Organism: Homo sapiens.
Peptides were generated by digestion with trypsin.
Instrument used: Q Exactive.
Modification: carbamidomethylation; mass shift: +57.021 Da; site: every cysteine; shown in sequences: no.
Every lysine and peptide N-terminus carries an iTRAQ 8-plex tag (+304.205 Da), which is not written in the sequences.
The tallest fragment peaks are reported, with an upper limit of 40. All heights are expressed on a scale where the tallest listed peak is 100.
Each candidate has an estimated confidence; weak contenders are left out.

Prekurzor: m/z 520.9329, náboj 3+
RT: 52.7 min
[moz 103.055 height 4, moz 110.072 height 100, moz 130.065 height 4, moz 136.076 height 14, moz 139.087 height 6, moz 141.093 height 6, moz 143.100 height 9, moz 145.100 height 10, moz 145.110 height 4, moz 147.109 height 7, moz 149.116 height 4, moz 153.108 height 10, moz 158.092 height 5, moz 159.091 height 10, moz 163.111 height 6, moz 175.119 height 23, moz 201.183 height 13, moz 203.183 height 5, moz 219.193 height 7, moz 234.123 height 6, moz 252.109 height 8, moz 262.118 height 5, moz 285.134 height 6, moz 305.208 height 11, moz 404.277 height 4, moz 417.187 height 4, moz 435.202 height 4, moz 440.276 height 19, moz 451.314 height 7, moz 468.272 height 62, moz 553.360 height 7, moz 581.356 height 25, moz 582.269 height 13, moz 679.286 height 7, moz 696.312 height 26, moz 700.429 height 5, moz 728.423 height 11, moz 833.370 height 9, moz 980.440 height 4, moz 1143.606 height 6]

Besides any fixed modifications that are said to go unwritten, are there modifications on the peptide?
No.

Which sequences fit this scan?
YIFHNFMER (confidence 0.99)

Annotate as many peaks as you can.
[(110.072, "imm H"), (136.076, "imm Y"), (158.092, "y(1)-NH3"), (175.119, "y(1)"), (234.123, "internal NF-CO"), (252.109, "internal HN"), (262.118, "internal NF"), (285.134, "internal FH"), (417.187, "y(6)++"), (435.202, "y(3)"), (440.276, "a(1)"), (468.272, "b(1)"), (553.360, "a(2)"), (581.356, "b(2)"), (582.269, "y(4)"), (679.286, "y(5)-NH3"), (696.312, "y(5)"), (700.429, "a(3)"), (728.423, "b(3)"), (833.370, "y(6)"), (980.440, "y(7)")]

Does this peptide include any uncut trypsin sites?
The peptide contains none.

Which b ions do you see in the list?
b1, b2 and b3.

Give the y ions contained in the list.
y1, y3, y4, y5, y6 and y7.

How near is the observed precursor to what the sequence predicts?
We calculate m/z 520.9360, so the error is -6.0 ppm.